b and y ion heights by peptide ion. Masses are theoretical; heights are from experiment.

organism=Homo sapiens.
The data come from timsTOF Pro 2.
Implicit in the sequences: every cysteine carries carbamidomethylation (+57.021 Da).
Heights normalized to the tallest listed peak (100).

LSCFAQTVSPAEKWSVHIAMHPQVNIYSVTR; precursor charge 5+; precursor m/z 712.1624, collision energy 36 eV
1628.858 32 = y14+;
1515.774 10 = y13+;
1325.682 59 = y23++;
1313.696 56 = y11+;
1282.166 24 = y22++;
1176.637 45 = y10+;
1133.599 52 = y19++;
1079.584 24 = y9+;
1069.552 44 = y18++;
1057.030 21 = b19++;
976.512 55 = y17++;
951.526 69 = y8+;
907.434 35 = b8+;
883.462 43 = y15++;
852.457 42 = y7+;
814.932 57 = y14++;
758.390 100 = y13++;
738.414 44 = y6+;
707.318 50 = b6+;
657.352 43 = y11++;
625.330 46 = y5+;
588.822 39 = y10++;
579.260 10 = b5+;
508.222 41 = b4+;
462.267 26 = y4+;
375.235 26 = y3+;
361.154 39 = b3+;
276.167 35 = y2+

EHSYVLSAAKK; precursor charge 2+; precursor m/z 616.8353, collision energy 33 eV
966.562 12 = y9+;
958.463 22 = b9+;
879.530 100 = y8+;
716.466 36 = y7+;
617.398 23 = y6+;
616.273 11 = b5+;
517.204 70 = b4+;
504.314 24 = y5+;
354.141 98 = b3+;
346.245 69 = y3+;
267.109 15 = b2+

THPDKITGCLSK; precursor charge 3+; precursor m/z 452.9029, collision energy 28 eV
1021.535 7 = y9+;
906.508 32 = y8+;
778.413 19 = y7+;
692.373 30 = b6+;
665.329 100 = y6+;
628.327 10 = y11++;
579.289 43 = b5+;
564.281 62 = y5+;
559.797 34 = y10++;
507.260 46 = y4+;
453.758 17 = y8++;
347.229 62 = y3+;
333.168 27 = y6++;
290.148 42 = b5++;
239.114 43 = b2+;
234.145 26 = y2+